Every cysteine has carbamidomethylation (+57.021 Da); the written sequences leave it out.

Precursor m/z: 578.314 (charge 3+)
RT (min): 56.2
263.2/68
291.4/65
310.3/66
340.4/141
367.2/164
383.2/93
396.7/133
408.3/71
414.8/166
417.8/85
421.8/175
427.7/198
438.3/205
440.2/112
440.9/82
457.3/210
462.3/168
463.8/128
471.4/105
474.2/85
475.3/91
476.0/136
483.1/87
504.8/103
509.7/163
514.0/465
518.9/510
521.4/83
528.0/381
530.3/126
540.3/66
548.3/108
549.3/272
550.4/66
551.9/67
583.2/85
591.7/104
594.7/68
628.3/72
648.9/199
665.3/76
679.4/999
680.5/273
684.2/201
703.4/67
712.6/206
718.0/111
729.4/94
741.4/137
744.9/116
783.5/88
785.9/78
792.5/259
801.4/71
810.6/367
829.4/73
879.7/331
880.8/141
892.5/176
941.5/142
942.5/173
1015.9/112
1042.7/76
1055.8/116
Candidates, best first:
1. LPDRETAASLLQAGYK (0.99)
Modified residues: none | Molecular formula: C76H125N21O25 | Matched intensity: 56% | Bonds covered: 8 of 15 | Organism: Homo sapiens | Precursor neutral mass: 1731.920 Da | Termini: one end was not made by the enzyme
Fragment matches:
263.2/68 (n/a)
291.4/65 (n/a)
310.3/66 (y2+)
340.4/141 (y6++)
367.2/164 (y3+)
383.2/93 (n/a)
396.7/133 (n/a)
408.3/71 (n/a)
414.8/166 (n/a)
417.8/85 (n/a)
421.8/175 (n/a)
427.7/198 (b8++)
438.3/205 (y4+)
440.2/112 (y8++)
440.9/82 (n/a)
457.3/210 (n/a)
462.3/168 (b9-H2O++)
463.8/128 (n/a)
471.4/105 (b9++)
474.2/85 (n/a)
475.3/91 (n/a)
476.0/136 (y9++)
483.1/87 (n/a)
504.8/103 (n/a)
509.7/163 (n/a)
514.0/465 (n/a)
518.9/510 (b10-H2O++)
521.4/83 (n/a)
528.0/381 (b10++)
530.3/126 (n/a)
540.3/66 (n/a)
548.3/108 (y5-H2O+)
549.3/272 (y5-NH3+)
550.4/66 (y5-NH3+ 13C)
551.9/67 (n/a)
583.2/85 (n/a)
591.7/104 (n/a)
594.7/68 (n/a)
628.3/72 (n/a)
648.9/199 (n/a)
665.3/76 (n/a)
679.4/999 (y6+)
680.5/273 (y6+ 13C)
684.2/201 (b13++)
703.4/67 (b14-H2O++)
712.6/206 (b14++)
718.0/111 (n/a)
729.4/94 (n/a)
741.4/137 (n/a)
744.9/116 (n/a)
783.5/88 (b7+)
785.9/78 (n/a)
792.5/259 (y7+)
801.4/71 (y15-H2O++)
810.6/367 (y15++)
829.4/73 (n/a)
879.7/331 (y8+)
880.8/141 (y8+ 13C)
892.5/176 (n/a)
941.5/142 (b9+)
942.5/173 (n/a)
1015.9/112 (n/a)
1042.7/76 (n/a)
1055.8/116 (n/a)

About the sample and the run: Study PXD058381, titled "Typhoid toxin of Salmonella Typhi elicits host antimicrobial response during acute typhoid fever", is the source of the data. Organism: Homo sapiens. Recorded for this sample: material: blood plasma, immunodepleted of 14 abundant proteins. Protease: trypsin. The instrument was LTQ Orbitrap Elite, and the fragmentation method was CID. Fragment tolerance: 0.5 m/z.